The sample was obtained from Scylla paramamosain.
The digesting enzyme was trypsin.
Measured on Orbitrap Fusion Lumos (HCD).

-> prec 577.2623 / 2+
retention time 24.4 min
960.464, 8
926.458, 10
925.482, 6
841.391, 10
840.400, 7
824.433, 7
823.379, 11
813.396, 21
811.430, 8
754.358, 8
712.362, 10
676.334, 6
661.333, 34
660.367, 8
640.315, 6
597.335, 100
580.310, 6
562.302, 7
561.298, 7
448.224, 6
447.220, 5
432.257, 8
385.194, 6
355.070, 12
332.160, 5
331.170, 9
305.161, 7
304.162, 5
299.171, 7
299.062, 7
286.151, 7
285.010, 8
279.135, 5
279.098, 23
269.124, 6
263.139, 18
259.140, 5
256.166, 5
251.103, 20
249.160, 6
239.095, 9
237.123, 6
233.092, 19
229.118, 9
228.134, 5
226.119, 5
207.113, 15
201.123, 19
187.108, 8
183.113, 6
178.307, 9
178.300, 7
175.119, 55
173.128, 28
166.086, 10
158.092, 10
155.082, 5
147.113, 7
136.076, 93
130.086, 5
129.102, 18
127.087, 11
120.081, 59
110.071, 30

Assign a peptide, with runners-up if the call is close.
YDVDPM[Oxidation]LER
Reliability: firm, 99%
Also possible: -

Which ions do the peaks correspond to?
ion	m/z
imm. Y	136.076
y1-17	158.092
y1	175.119
a2	251.103
b2	279.098
y2-18	286.151
y5-64(2+)	299.171
y2	304.162
y5(2+)	331.170
y5-64	597.335
y5	661.333
y6-64	712.362
y7-64	811.430
y8-64	926.458

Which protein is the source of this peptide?
FZ domain-containing protein (O3P69_004979, A0AAW0U9H5), residues 119 to 127.

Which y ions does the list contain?
y1, y2 and y5.

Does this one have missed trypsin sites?
None present.